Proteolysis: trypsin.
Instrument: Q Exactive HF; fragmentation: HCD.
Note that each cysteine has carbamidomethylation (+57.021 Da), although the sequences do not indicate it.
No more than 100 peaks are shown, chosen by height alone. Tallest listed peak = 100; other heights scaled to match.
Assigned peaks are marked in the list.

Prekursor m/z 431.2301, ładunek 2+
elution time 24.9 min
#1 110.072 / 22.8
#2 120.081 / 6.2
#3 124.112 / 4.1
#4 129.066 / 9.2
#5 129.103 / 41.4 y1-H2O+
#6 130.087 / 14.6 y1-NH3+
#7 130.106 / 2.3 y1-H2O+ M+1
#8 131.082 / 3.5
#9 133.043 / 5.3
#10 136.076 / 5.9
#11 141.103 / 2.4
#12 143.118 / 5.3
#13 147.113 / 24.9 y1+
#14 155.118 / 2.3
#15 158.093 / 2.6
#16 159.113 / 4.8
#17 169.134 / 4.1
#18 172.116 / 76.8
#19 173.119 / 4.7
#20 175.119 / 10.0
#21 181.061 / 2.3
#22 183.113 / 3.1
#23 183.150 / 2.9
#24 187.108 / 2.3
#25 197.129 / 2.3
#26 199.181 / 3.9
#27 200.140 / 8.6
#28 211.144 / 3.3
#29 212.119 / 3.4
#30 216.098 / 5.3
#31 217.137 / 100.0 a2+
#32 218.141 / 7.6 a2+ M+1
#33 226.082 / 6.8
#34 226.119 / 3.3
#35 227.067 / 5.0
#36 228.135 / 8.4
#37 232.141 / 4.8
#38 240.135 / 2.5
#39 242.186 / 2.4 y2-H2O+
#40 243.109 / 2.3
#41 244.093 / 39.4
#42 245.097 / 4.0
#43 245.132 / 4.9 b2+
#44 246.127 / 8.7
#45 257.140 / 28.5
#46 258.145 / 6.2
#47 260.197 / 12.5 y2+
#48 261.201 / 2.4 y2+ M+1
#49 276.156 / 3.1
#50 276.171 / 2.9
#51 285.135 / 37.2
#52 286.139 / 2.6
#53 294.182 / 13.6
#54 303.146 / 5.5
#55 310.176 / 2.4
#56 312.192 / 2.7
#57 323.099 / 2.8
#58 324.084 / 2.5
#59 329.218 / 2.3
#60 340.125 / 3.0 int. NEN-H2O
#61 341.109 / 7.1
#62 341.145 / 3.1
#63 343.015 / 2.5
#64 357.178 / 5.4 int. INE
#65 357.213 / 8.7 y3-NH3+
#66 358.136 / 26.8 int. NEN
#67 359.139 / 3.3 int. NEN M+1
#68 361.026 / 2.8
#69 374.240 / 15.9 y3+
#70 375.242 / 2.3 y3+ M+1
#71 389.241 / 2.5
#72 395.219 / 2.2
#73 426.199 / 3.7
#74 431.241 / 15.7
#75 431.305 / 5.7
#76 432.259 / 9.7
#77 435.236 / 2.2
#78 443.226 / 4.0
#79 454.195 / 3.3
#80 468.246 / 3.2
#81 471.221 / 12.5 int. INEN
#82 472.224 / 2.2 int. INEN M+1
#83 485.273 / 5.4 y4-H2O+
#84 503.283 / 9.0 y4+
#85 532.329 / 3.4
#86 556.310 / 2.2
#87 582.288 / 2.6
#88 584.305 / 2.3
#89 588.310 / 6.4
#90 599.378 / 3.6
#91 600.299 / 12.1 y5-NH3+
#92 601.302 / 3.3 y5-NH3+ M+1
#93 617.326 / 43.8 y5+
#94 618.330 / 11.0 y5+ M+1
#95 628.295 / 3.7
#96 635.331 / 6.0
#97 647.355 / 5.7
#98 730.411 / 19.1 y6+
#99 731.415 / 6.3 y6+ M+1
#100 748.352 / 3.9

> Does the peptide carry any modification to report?
No, none to report.

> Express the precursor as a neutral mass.
860.446 Da, calculated as (m/z − 1.00728) × 2.

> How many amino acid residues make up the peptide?
Peptide length = 7 residues.

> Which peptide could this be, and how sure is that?
MINENLK (secure)